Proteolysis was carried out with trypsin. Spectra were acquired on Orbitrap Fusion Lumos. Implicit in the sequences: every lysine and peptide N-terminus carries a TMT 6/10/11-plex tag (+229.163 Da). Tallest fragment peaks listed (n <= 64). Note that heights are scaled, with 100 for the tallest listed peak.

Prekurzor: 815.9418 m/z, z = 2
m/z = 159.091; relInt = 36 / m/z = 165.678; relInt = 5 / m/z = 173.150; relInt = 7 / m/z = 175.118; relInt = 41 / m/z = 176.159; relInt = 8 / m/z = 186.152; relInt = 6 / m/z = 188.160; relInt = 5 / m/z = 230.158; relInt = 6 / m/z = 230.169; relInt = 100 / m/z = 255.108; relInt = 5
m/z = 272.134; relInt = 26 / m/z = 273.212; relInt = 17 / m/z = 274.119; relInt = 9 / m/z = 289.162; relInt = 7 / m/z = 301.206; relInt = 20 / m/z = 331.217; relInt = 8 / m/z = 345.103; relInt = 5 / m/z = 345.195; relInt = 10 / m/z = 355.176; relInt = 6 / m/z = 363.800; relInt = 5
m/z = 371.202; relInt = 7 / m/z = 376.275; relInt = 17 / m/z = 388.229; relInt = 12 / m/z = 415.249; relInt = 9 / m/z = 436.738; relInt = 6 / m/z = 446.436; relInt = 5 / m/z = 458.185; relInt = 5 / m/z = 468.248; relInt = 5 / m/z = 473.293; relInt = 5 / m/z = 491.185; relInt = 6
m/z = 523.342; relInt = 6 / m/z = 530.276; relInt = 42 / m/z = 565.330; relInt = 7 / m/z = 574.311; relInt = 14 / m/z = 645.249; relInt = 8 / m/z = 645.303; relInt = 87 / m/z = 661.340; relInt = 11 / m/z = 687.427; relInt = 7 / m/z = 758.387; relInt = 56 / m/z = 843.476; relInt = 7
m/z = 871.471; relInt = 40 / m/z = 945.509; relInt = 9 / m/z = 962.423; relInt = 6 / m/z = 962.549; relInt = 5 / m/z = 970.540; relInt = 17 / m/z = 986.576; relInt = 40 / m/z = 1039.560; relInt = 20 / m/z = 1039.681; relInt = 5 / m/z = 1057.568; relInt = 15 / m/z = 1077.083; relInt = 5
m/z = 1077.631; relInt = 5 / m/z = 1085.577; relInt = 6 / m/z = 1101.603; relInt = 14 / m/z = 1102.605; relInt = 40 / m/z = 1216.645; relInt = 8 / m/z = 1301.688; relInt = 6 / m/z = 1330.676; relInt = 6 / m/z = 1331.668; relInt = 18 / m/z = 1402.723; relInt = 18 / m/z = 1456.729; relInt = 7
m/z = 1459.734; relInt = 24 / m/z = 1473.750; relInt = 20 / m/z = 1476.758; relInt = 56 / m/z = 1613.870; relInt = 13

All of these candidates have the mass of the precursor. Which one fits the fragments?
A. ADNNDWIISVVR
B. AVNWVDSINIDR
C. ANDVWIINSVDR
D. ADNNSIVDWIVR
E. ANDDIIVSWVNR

Selected: E, ANDDIIVSWVNR.

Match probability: 99%
Peak identities: 175.118 is y1, 289.162 is y2, 388.229 is y3, 574.311 is y4, 661.340 is y5, 986.576 is y8, 1101.603 is y9, 1330.676 is y11, 301.206 is b1, 415.249 is b2, 530.276 is b3, 645.303 is b4, 758.387 is b5, 871.471 is b6, 970.540 is b7, 1057.568 is b8, 272.134 is y2-NH3, 371.202 is y3-NH3, 1039.560 is b8-H2O, 273.212 is a1, 843.476 is a6, 274.119 is internal-SW, 345.103 is internal-NDD, 458.185 is internal-NDDI, 159.091 is immonium W, 230.169 is cleaved tag